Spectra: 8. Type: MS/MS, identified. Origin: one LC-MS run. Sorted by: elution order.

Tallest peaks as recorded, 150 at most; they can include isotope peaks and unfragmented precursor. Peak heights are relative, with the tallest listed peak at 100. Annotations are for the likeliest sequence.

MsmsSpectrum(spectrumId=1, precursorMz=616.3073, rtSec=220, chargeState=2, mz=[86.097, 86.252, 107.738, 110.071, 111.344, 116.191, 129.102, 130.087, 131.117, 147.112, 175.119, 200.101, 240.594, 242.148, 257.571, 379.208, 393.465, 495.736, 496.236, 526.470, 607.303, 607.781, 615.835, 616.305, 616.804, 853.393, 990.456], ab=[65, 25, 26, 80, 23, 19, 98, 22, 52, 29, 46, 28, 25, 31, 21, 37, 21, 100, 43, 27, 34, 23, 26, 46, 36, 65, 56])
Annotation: 147.112 [y1], 853.393 [y7], 990.456 [y8], 495.736 [y8(2+)], 242.148 [b2], 379.208 [b3], 129.102 [y1-H2O], 130.087 [y1-NH3], 607.303 [prec-H2O(2+)], 607.781 [prec-NH3(2+)], 616.305 [prec(2+)], 86.097 [imm(L/I)], 110.071 [imm(H)], 496.236 [y8(2+)+i], 616.804 [prec(2+)+i]
Peptide call: LQHYQEQSAK
Probability correct: 90%
Mods: none
Elemental formula: C53H82N16O18
Matched intensity: 69%

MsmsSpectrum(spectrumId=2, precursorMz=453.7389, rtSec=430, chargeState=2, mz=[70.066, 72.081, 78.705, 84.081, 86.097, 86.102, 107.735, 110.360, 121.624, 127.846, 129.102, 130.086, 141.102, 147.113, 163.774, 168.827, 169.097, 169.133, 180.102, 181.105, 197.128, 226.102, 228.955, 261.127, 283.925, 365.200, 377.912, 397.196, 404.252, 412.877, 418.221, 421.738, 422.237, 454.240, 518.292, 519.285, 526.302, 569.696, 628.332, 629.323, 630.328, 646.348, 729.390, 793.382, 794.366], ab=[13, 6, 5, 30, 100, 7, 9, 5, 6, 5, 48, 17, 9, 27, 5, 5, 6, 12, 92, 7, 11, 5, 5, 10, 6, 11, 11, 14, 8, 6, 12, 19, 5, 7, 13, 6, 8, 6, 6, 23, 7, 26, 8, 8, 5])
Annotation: 147.113 [y1], 404.252 [y4], 518.292 [y5], 646.348 [y6], 793.382 [y7], 397.196 [y7(2+)], 261.127 [b2], 129.102 [y1-H2O], 130.086 [y1-NH3], 628.332 [y6-H2O], 629.323 [y6-NH3], 729.390 [y7-CH4SO], 365.200 [y7-CH4SO(2+)], 197.128 [b2-CH4SO], 421.738 [prec-CH4SO(2+)], 84.081 [imm(K-NH3)], 86.097 [imm(L/I)], 422.237 [prec-CH4SO(2+)+i], 630.328 [y6-NH3+i]
Peptide call: LM[Oxidation]QNSGLK
Probability correct: 99%
Mods: oxidation on M2
Elemental formula: C37H67N11O13S
Matched intensity: 59%

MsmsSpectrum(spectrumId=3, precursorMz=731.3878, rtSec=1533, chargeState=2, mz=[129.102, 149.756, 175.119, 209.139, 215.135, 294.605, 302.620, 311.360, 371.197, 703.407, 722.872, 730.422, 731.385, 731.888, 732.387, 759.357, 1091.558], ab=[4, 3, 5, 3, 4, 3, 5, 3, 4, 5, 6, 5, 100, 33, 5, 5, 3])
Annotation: 175.119 [y1], 703.407 [y6], 1091.558 [y10], 371.197 [b3], 759.357 [b7], 722.872 [prec-NH3(2+)], 731.385 [prec(2+)], 731.888 [prec(2+)+i], 732.387 [prec(2+)+2i]
Peptide call: VRDATTDIQSSLR
Probability correct: 90%
Mods: none
Elemental formula: C59H104N20O23
Matched intensity: 85%

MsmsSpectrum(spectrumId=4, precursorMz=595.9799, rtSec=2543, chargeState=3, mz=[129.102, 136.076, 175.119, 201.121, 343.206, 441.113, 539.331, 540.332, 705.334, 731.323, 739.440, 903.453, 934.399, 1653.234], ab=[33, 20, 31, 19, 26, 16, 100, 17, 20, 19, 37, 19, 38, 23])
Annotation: 175.119 [y1], 343.206 [y3], 539.331 [y5], 739.440 [y7], 705.334 [b6], 934.399 [b8], 201.121 [internal IS], 136.076 [imm(Y)], 540.332 [y5+i]
Peptide call: YRADAQDNISIPVPAR
Probability correct: 90%
Mods: none
Elemental formula: C77H124N24O25
Matched intensity: 74%

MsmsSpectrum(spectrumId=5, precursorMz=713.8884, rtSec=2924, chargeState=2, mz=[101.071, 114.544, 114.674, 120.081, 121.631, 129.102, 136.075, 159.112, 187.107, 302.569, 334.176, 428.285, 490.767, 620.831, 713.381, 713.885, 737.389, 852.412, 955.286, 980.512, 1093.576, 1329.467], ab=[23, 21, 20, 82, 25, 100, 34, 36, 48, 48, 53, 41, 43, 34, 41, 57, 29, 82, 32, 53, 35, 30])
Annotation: 737.389 [y6], 852.412 [y7], 980.512 [y8], 490.767 [y8(2+)], 1093.576 [y9], 620.831 [y10(2+)], 187.107 [b2], 334.176 [b3], 159.112 [a2], 713.885 [prec(2+)], 120.081 [imm(F)], 136.075 [imm(Y)]
Peptide call: SVFLKDITNAYR
Probability correct: 90%
Mods: none
Elemental formula: C65H103N17O19
Matched intensity: 61%

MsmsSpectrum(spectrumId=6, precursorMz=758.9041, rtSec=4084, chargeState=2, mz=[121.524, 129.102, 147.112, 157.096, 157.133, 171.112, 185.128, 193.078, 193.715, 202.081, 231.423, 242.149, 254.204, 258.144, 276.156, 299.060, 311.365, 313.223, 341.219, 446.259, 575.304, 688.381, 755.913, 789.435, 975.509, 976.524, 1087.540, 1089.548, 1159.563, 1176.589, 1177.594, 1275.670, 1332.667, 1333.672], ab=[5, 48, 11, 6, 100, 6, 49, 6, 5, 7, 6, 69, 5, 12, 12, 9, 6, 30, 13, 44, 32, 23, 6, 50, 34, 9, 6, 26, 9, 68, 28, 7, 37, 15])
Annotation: 147.112 [y1], 276.156 [y2], 446.259 [y4], 575.304 [y5], 688.381 [y6], 789.435 [y7], 975.509 [y8], 1089.548 [y9], 1176.589 [y10], 1275.670 [y11], 1332.667 [y12], 185.128 [b2], 242.149 [b3], 341.219 [b4], 129.102 [y1-H2O], 258.144 [y2-H2O], 1159.563 [y10-NH3], 157.133 [a2], 313.223 [a4], 157.096 [internal GV], 171.112 [internal IG], 202.081 [internal SN], 1177.594 [y10+i], 1333.672 [y12+i]
Peptide call: AIGVSNWTIEGLEK
Probability correct: 99%
Mods: none
Elemental formula: C68H109N17O22
Matched intensity: 92%

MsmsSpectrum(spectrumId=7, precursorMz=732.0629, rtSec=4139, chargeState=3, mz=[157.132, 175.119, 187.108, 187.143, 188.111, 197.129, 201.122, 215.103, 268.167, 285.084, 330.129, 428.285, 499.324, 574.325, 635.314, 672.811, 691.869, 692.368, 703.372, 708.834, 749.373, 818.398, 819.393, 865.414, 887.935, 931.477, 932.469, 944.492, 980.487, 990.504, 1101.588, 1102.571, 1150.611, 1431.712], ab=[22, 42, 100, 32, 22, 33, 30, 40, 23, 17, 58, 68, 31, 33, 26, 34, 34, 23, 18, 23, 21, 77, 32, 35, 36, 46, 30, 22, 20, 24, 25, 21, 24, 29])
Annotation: 175.119 [y1], 574.325 [y6], 703.372 [y7], 818.398 [y8], 931.477 [y9], 1101.588 [y11], 1431.712 [y14], 990.504 [y20(2+)], 980.487 [b10], 1150.611 [b12], 197.129 [b2-H2O], 268.167 [b3-H2O], 187.143 [a2]
Peptide call: LTAGIVAHC[Carbamidomethyl]GLGLLDETAAGVR
Probability correct: 90%
Mods: carbamidomethylation on C9
Elemental formula: C94H160N28O30S
Matched intensity: 37%

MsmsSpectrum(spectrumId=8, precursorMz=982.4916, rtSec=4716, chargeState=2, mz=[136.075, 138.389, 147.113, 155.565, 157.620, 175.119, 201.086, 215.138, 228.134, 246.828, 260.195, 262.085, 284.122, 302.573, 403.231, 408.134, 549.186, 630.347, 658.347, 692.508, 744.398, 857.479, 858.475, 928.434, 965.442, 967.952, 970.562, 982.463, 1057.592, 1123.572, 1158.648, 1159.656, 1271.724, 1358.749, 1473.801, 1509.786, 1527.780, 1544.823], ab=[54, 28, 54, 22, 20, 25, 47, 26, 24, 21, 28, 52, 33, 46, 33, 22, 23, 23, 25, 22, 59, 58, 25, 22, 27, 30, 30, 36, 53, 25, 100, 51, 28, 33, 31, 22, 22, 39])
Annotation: 147.113 [y1], 403.231 [y4], 630.347 [y6], 744.398 [y7], 857.479 [y8], 970.562 [y9], 1057.592 [y10], 1158.648 [y11], 1271.724 [y12], 1358.749 [y13], 1473.801 [y14], 1544.823 [y15], 262.085 [b2], 1527.780 [y15-NH3], 215.138 [internal IT], 228.134 [internal IN], 858.475 [y8+i], 1159.656 [y11+i]
Peptide call: M[Oxidation]NGTADSITSIINNLNAAK
Probability correct: 99%
Mods: oxidation on M1
Elemental formula: C80H138N24O31S
Matched intensity: 56%

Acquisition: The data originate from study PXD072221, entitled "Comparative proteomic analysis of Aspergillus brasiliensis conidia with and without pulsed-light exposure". The sample under study is from Aspergillus brasiliensis CBS 101740. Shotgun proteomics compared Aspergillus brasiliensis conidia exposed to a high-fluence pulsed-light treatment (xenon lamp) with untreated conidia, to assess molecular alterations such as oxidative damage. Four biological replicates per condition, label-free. Proteins were proteolysed with trypsin. Spectrometer: Q Exactive HF.